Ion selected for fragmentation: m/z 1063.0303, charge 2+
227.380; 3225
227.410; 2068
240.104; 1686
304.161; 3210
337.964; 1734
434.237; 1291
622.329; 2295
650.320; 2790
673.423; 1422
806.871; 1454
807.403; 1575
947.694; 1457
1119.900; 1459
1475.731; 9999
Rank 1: ALQEAHPDVEIFTAALDER (60%)
Measured neutral mass: 2124.046 Da
Peaks accounted for:
y_2+ +ER: 304.161
y_13+: 1475.731
b_6+: 650.320
a_6+: 622.329

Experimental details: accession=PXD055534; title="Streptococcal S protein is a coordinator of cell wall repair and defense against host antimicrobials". Sample origin: Streptococcus pneumoniae D39. Recorded for this sample: strain: D39; material: cell lysate; medium: C+Y medium; time: exponential phase (OD600 0.2); extract: GFP-Trap pull-down. The enzyme used for digestion was trypsin. The spectra were recorded on Orbitrap Exploris 480.